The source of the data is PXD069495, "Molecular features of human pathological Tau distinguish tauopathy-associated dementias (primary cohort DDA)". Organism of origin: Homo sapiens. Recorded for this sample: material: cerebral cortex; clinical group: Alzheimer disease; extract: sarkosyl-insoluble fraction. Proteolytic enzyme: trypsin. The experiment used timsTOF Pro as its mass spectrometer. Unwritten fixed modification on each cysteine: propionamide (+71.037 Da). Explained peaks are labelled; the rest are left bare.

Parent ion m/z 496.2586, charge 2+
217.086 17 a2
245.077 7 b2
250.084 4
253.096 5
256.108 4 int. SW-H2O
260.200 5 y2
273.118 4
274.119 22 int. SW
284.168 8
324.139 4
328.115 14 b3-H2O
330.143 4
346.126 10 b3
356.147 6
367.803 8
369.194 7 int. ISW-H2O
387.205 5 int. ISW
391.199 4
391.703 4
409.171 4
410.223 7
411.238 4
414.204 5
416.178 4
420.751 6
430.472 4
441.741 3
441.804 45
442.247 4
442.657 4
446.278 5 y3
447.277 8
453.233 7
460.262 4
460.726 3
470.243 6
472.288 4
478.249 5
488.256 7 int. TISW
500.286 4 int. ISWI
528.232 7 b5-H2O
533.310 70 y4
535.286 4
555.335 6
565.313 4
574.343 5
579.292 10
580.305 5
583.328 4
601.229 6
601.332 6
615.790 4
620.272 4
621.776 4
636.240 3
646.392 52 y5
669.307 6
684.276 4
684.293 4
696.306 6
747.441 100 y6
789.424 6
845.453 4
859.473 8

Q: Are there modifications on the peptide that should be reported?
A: None to report.

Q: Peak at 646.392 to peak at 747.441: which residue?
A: The gap is 101.049, which matches threonine (T), residue mass 101.048.

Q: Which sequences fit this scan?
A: DETISWIK [99%]

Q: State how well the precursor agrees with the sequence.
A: Calculation gives m/z 496.2584, hence an error of +0.4 ppm.

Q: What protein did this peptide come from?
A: Spectrin alpha chain, non-erythrocytic 1 (SPTAN1, Q13813), residues 265 to 272.

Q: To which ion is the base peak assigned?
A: m/z 747.441 is labelled y6, which refers to the last 6 residues (TISWIK), charge 1+.